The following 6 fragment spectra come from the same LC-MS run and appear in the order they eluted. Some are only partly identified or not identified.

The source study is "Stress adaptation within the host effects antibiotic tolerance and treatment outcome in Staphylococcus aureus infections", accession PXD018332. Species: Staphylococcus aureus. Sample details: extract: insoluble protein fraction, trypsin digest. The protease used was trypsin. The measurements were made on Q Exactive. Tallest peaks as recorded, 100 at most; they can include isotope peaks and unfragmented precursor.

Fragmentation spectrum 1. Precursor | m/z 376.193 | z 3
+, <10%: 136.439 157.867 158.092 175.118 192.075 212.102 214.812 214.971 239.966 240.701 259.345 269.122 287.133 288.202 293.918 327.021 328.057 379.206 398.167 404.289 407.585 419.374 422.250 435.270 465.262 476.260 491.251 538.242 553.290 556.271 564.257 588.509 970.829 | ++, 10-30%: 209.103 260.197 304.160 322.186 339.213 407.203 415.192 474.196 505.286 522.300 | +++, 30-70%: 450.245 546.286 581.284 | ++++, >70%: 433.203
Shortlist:
* AHLQMLEER - very high
Mods: none
Intensity explained: 69%
What each peak is: 175.12 y(1)+, 304.16 y(2)+, 433.20 y(3)+, 546.29 y(4)+, 209.10 b(2)+, 322.19 b(3)+, 450.25 b(4)+, 581.28 b(5)+, 158.09 y(1)-NH3+, 287.13 y(2)-NH3+, 415.19 y(3)-H2O+, 564.26 b(5)-NH3+, 422.25 a(4)+, 553.29 a(5)+, 379.21 internal HLQ

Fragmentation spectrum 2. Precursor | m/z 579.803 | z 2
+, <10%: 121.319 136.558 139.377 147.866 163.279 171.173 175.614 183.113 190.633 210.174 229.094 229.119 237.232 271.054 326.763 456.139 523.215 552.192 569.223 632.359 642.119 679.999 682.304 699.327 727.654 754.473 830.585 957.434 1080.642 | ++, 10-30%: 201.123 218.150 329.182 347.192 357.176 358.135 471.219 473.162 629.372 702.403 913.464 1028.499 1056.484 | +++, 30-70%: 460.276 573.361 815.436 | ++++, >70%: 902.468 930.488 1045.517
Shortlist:
* LDNNEIIEAK - very high
Mods: none
Intensity explained: 58%
What each peak is: 218.15 y(2)+, 347.19 y(3)+, 460.28 y(4)+, 573.36 y(5)+, 702.40 y(6)+, 930.49 y(8)+, 1045.52 y(9)+, 229.12 b(2)+, 699.33 b(6)+, 329.18 y(3)-H2O+, 913.46 y(8)-NH3+, 569.22 b(5)-NH3+, 682.30 b(6)-NH3+, 201.12 a(2)+, 229.09 internal NN, 357.18 internal NEI, 358.14 internal NNE, 471.22 internal NNEI, 473.16 internal DNNE

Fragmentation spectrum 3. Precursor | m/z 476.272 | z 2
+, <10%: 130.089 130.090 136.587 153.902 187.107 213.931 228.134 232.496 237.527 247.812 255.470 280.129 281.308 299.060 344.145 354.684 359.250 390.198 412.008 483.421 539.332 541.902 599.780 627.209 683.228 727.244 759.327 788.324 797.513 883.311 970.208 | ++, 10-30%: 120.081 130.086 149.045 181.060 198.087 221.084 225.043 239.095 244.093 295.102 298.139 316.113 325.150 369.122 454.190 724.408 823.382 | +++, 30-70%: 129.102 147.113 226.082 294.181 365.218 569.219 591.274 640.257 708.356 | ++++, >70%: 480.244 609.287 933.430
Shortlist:
* NIPVSFFK - very low
What each peak is: 147.11 y(1)+, 294.18 y(2)+, 724.41 y(6)+, 228.13 b(2)+, 129.10 y(1)-H2O+, 130.09 y(1)-NH3+, 120.08 F immonium
Likely interfering peptide: QDVEDAFK, 2+, precursor 476.22. Ions: 244.09 b(2)+, 365.22 y(3)+, 480.24 y(4)+, 609.29 y(5)+, 708.36 y(6)+, 823.38 y(7)+

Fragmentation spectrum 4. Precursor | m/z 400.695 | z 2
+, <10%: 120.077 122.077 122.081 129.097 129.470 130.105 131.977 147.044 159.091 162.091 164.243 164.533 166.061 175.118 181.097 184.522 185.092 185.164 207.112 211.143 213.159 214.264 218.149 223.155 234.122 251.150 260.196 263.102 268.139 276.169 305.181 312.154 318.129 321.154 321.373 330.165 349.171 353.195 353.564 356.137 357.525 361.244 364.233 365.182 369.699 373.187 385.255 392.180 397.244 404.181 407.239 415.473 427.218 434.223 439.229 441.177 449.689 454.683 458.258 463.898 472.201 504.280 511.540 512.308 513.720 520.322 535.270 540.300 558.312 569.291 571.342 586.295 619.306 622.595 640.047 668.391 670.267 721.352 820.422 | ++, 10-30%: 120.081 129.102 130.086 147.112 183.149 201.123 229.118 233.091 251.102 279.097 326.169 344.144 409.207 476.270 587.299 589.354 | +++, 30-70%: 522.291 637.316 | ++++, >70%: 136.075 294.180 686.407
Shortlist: no confident match

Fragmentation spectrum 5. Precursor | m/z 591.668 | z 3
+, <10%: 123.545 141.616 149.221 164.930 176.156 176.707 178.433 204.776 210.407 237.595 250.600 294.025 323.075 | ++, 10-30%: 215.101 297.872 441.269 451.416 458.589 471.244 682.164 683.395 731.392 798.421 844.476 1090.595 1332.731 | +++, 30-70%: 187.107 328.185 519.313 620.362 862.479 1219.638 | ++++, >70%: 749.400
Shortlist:
* DVLIIEDILETGTTLK - very high
Mods: none
Intensity explained: 77%
What each peak is: 519.31 y(5)+, 620.36 y(6)+, 749.40 y(7)+, 862.48 y(8)+, 1090.60 y(10)+, 1219.64 y(11)+, 1332.73 y(12)+, 215.10 b(2)+, 328.19 b(3)+, 441.27 b(4)+, 683.40 b(6)+, 798.42 b(7)+, 731.39 y(7)-H2O+, 844.48 y(8)-H2O+, 187.11 a(2)+, 471.24 internal IIED

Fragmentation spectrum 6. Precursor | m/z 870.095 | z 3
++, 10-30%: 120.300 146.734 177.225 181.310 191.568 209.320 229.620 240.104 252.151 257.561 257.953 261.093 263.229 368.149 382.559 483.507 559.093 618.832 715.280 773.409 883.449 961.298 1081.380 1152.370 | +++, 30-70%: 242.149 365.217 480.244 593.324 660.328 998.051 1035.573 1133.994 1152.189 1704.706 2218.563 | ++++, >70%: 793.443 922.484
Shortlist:
* LQISPEETEEMANTLESILDFAK - high
Mods: none
Intensity explained: 37%
What each peak is: 365.22 y(3)+, 480.24 y(4)+, 593.32 y(5)+, 793.44 y(7)+, 922.48 y(8)+, 1035.57 y(9)+, 242.15 b(2)+, 715.28 internal PEETEE